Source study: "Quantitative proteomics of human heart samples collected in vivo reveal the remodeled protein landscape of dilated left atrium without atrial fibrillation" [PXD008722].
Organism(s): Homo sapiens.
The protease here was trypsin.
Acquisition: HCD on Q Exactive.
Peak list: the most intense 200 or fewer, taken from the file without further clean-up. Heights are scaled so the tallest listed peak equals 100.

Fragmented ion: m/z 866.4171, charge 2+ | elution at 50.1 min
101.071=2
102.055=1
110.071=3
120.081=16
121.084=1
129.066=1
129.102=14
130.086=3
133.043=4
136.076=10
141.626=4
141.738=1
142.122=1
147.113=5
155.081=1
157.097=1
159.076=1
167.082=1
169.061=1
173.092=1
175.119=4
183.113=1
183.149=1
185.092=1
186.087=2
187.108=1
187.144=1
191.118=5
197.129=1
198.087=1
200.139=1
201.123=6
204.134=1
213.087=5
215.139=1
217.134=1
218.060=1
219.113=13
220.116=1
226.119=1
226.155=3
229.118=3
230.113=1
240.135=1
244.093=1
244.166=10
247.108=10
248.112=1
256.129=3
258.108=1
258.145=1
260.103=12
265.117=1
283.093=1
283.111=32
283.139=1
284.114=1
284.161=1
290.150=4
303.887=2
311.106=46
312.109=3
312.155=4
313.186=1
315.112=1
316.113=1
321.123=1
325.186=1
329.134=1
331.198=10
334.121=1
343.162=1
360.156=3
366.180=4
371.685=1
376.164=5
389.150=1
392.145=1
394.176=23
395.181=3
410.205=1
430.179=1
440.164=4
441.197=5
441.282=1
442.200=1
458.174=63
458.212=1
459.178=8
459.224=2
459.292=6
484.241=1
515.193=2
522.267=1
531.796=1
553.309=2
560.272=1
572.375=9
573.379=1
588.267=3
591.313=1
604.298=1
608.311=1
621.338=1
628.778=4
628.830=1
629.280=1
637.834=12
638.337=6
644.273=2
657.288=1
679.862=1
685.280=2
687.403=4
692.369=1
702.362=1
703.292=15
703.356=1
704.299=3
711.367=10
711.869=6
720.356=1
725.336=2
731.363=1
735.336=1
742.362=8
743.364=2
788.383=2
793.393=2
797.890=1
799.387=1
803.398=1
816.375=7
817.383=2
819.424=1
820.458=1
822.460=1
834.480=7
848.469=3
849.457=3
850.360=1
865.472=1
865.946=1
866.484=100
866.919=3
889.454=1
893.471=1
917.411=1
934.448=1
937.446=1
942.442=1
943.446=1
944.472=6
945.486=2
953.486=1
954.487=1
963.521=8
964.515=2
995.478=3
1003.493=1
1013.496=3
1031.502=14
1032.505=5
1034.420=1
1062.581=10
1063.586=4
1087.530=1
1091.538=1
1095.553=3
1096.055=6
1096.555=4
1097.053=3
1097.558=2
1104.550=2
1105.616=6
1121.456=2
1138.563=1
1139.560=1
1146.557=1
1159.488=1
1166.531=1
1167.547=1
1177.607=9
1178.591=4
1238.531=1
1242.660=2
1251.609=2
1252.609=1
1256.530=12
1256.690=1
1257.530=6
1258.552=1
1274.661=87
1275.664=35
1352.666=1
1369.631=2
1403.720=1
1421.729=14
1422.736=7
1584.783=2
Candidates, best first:
1. M[+15.9949]YFPDVEFDIKSPK (confident, 99%)
Modifications: oxidation on M1
Molecular formula: C81H118N16O24S
Calculated monoisotopic mass: 1730.8226 Da
Precursor mass error: -1.7 ppm
Backbone bonds with an ion: 12 of 13
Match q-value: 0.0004
Protein: Neuroblast differentiation-associated protein AHNAK (AHNAK, Q09666)
Precursor neutral mass: 1730.820 Da
Order not fixed by the main ion series: E7-F8
Annotation:
y11	1274.661
b3	458.174
b2	311.106
y11 13C	1275.664
a2	283.111
b3-CH4SO	394.176
immonium F	120.081
internal PDVEFD	703.292
y12	1421.729
y1-H2O	129.102
y11²⁺	637.834
y2	244.166
y12²⁺	711.367
y9	1062.581
b2-CH4SO	247.108
immonium Y	136.076
y3	331.198
y5	572.375
y10	1177.607
b3 13C	459.178
y8	963.521
y12 13C	1422.736
y11²⁺ 13C	638.337
y4	459.292
y12²⁺ 13C	711.869
internal VE-CO	201.123
internal PD	213.087
y1	147.113
internal PDVE	441.197
b3-H2O	440.164
y6	687.403
internal PDV	312.155
y9 13C	1063.586
y1-NH3	130.086
internal VE	229.118
b3-CH4SO 13C	395.181
internal FPD	360.156
b2 13C	312.109
internal PDVEFD 13C	704.299
internal PDVEF	588.267
y2-H2O	226.155
internal FPDV	459.224
y13	1584.783
immonium E	102.055
internal SP	185.092
y11-H2O²⁺	628.830
y12-H2O	1403.720
y5 13C	573.379
a2 13C	284.114
a3	430.179
y3-H2O	313.186
y9²⁺	531.796
y12-H2O²⁺	702.362
internal PDVE 13C	442.200
internal SP-CO	157.097
internal SP-H2O	167.082
b2-CH4SO 13C	248.112
internal EFD	392.145
y4-H2O	441.282
immonium F 13C	121.084